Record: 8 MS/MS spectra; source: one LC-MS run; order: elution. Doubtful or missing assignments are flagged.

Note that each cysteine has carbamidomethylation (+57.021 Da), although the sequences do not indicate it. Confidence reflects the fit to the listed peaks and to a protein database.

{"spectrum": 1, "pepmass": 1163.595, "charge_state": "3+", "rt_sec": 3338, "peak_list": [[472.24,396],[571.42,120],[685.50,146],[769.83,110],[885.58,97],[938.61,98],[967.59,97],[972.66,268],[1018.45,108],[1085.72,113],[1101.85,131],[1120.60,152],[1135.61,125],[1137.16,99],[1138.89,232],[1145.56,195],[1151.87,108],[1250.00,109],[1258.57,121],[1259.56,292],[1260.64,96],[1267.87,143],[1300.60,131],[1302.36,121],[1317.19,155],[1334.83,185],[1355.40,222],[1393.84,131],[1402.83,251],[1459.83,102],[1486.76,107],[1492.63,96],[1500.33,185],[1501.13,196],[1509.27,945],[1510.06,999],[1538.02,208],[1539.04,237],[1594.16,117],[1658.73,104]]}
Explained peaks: y4 at 472.24 | y5 at 571.42 | y6 at 685.50 | y8 at 885.58 | b9 at 938.61 | y9 at 972.66 | y10 at 1085.72 | b21 2+ or b11 at 1138.89 | b23 2+ at 1259.56 | b12 at 1267.87 | b26-H2O 2+ at 1393.84 | b26 2+ or a13 at 1402.83 | b27 2+ at 1459.83 | b28-H2O 2+ at 1500.33 | b28 2+ at 1509.27 | y14 at 1539.04
Best match: ANPSLLDKVTVEYYGAQTPLN[Deamidated]QLSSINVPEAR - 35%; or ANPSLLDKVTVEYYGAQTPLNQ[Deamidated]LSSINVPEAR - 30%; or ANPSLLDKVTVEYYGAQ[Deamidated]TPLNQLSSINVPEAR - 15%
The fragments leave the site open.
Protein's organism: Bacillus subtilis | Measured neutral mass: 3487.763 Da

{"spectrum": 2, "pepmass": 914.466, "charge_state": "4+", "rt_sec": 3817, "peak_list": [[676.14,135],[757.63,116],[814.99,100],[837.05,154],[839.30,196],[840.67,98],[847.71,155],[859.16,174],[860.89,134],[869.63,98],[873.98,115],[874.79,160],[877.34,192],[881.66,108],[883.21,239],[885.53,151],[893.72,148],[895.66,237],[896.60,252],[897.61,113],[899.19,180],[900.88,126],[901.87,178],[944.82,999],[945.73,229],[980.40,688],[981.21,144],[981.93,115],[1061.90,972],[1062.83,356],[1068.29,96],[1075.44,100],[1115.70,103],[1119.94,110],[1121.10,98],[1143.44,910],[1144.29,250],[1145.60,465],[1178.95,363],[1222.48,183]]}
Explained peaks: b17 2+ at 847.71 | b18 2+ at 883.21 | y16 2+ at 896.60 | y17 2+ at 944.82 | y18 2+ at 980.40 | y19 2+ at 1061.90 | y20 2+ at 1143.44 | y21 2+ at 1178.95 | y22 2+ at 1222.48
Best match: KGGGEIVNLLGNGSAYYAPAASLTEM[Oxidation]VEAILKDQ[Deamidated]R isolated at M+2 - 70%; or KGGGEIVNLLGN[Deamidated]GSAYYAPAASLTEM[Oxidation]VEAILKDQR isolated at M+2 - 15%
Measured neutral mass: 3653.835 Da (M+2 peak)

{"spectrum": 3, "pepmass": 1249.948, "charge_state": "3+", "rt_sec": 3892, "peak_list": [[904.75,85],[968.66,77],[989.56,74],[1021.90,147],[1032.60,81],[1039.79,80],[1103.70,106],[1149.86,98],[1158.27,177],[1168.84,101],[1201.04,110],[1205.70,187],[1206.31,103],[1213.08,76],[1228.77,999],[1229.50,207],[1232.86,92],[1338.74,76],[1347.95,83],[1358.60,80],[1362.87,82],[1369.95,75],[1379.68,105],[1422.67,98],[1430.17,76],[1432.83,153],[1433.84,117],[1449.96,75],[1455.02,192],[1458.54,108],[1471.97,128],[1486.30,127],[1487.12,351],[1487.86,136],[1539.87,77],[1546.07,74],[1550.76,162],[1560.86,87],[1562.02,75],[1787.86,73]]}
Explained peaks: b10 at 989.56 | y10 at 1032.60 | y11 at 1103.70 | b22 2+ at 1158.27 | a12 at 1205.70 | y12 at 1232.86 | b26 2+ at 1358.60 | y26 2+ at 1379.68 | b28 2+ at 1422.67 | y14 at 1432.83 | y14 isotope at 1433.84 | b29 2+ at 1471.97 | y29 2+ at 1486.30 | y15 at 1546.07 | y30 2+ at 1550.76 | b15 at 1560.86 | b15 isotope at 1562.02
Best match: GMAEMQKGGVIMDVINAEQAKIAEEAGAVAVM[Oxidation]ALER isolated at M+1 - 45%; or GMAEMQKGGVIMDVINAEQ[Deamidated]AKIAEEAGAVAVM[Oxidation]ALER - 20%; or GMAEMQKGGVIMDVIN[Deamidated]AEQAKIAEEAGAVAVM[Oxidation]ALER - 15%; or GMAEMQ[Deamidated]KGGVIMDVINAEQAKIAEEAGAVAVM[Oxidation]ALER - 5%
Protein's organism: Bacillus subtilis | Measured neutral mass: 3746.822 Da (M+1 peak)

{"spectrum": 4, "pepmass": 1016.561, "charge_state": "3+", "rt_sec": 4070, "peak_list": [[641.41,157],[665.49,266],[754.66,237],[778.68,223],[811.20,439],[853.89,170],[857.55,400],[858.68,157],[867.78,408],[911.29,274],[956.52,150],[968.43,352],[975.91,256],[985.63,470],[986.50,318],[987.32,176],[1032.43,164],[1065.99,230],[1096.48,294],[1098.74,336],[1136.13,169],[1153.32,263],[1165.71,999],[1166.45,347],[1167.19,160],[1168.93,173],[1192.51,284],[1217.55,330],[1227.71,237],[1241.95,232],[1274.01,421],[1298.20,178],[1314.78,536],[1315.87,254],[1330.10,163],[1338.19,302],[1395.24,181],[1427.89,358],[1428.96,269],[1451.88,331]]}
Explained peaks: b7 at 665.49 | b15 2+ at 754.66 | b8 at 778.68 | b16 2+ at 811.20 | y7 at 857.55 | y7 isotope at 858.68 | b17 2+ at 867.78 | b18 2+ at 911.29 | b19 2+ at 975.91 | y8 at 985.63 | y8 isotope at 986.50 | b20 2+ at 1032.43 | b21 2+ at 1096.48 | y9 at 1098.74 | b22 2+ at 1153.32 | y21 2+ at 1192.51 | b23 2+ at 1217.55 | y10 at 1227.71 | y22 2+ at 1241.95 | b24 2+ at 1274.01 | y23 2+ at 1298.20 | y11 at 1314.78 | y11 isotope at 1315.87 | b25 2+ at 1338.19 | b26 2+ at 1395.24 | y12 at 1427.89 | y12 isotope at 1428.96
Best match: [Delta:H(2)C(2)]-LAGGKLVLSKEGAEQIISEIQNQLQNLK - 60%
Measured neutral mass: 3046.661 Da

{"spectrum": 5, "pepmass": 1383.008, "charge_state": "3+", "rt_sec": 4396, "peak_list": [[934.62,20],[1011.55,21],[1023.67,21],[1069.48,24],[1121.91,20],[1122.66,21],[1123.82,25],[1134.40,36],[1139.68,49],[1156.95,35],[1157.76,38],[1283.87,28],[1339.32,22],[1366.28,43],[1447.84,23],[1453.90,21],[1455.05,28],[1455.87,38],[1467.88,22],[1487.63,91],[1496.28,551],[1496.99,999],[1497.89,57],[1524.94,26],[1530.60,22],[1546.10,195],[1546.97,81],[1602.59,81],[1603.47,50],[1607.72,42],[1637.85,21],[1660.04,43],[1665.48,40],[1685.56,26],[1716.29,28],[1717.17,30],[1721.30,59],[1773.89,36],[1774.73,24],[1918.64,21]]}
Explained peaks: y9 at 934.62 | b11-NH3 at 1139.68 | y28 2+ at 1447.84 | y14 at 1453.90 | b28 2+ at 1455.87 | y29-H2O 2+ at 1487.63 | y29 2+ at 1496.28 | y15 at 1524.94 | y30 2+ at 1546.10 | y31 2+ at 1602.59 | b31 2+ at 1607.72 | y16 at 1637.85 | b33 2+ at 1721.30 | y34 2+ at 1773.89
Best match: ANQNSSNDLLVPGAAQAIDQ[Deamidated]MKLEIASEFGVNLGADTTSR - 40%; or ANQNSSNDLLVPGAAQ[Deamidated]AIDQMKLEIASEFGVNLGADTTSR - 40%
The fragments leave the site open.
Measured neutral mass: 4146.002 Da

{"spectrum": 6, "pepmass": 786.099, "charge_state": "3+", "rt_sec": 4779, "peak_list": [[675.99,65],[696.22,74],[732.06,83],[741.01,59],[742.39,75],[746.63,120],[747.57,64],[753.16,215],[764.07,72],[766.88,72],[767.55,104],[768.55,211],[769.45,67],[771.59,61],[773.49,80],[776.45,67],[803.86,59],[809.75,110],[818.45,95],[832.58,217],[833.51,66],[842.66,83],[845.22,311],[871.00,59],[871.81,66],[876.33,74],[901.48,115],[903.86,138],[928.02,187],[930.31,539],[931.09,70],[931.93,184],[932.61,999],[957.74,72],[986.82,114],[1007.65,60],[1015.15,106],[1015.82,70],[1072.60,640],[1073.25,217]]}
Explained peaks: y14 2+ or y22 3+ at 753.16 | y15 2+ at 809.75 | y7 at 832.58 | y7 isotope at 833.51 | y16 2+ at 845.22 | y17 2+ at 901.48 | y18 2+ at 930.31 | y19 2+ at 986.82 | y20 2+ at 1015.15 | y21 2+ at 1072.60
Best match: VLN[Deamidated]GLGIAIISTSQGVLTDKEAR - 40%
Measured neutral mass: 2355.275 Da

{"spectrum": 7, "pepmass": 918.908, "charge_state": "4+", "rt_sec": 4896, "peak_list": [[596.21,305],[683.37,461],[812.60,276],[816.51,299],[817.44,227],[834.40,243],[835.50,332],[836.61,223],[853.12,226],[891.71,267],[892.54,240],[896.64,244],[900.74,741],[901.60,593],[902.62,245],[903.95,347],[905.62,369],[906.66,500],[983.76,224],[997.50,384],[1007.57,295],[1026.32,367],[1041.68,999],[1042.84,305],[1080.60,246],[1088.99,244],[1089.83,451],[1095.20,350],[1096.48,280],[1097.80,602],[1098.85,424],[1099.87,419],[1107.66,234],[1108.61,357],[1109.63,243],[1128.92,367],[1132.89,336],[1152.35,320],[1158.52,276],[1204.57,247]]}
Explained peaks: y5 at 596.21 | y6 at 683.37 | b20 2+ or y9 at 1041.68 | b21-H2O 2+ or y29-H2O 3+ at 1088.99 | y29 3+ at 1095.20 | y19 2+ at 1096.48 | y30 3+ at 1128.92 | y10 at 1204.57
Best match: NSSTIDALSTMVMEGSMVKVISWYDNESGYSNR isolated at M+1 - 40%; or N[Deamidated]SSTIDALSTMVMEGSMVKVISWYDNESGYSNR - 35%
The 1 Da shift has two readings: isotope or deamidation.
Measured neutral mass: 3671.603 Da (M+1 peak)

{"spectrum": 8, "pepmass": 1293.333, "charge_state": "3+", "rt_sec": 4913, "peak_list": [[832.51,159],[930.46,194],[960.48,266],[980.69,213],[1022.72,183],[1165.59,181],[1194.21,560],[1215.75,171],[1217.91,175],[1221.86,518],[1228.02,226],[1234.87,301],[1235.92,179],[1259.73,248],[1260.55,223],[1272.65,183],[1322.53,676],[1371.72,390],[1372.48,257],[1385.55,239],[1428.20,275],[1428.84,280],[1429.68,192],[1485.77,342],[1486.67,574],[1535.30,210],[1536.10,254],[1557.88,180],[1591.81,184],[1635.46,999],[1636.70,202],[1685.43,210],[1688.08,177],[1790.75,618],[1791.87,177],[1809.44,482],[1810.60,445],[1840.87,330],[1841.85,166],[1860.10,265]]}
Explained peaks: y8 at 832.51 | y18 2+ at 930.46 | y9 or b18 2+ at 960.48 | b10 at 1022.72 | y22 2+ at 1165.59 | y34 3+ at 1194.21 | y12 at 1215.75 | b12-NH3 at 1217.91 | y35 3+ at 1228.02 | b12 at 1234.87 | b12 isotope at 1235.92 | y25 2+ at 1322.53 | y26 2+ at 1371.72 | y27 2+ at 1428.20 | y28 2+ at 1485.77 | y29 2+ at 1535.30 | y30 2+ at 1591.81 | y31 2+ at 1635.46 | y16 at 1688.08 | y34 2+ at 1790.75 | b35 2+ at 1809.44 | y35 2+ at 1840.87 | y18 at 1860.10
Best match: VPTPNVSLVDLVAELNQEVTAEEVN[Deamidated]AALKEAAEGDLK isolated at M+1 - 90%
Modified residues: deamidation on N25 | Formula: C168H278N42O62 | Protein's organism: Bacillus subtilis | Measured neutral mass: 3876.977 Da (M+1 peak)

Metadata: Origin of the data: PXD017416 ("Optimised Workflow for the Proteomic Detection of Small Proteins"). The biological source of the sample is Bacillus subtilis subsp. subtilis str. 168. Recorded for this sample: strain: 168 trp+; material: cells (intracellular proteins); extract: Arg-C digest; method: LTQ Orbitrap Elite, CID. Fragmented using CID. Fragments were measured at unit resolution, so match them within 0.5 m/z.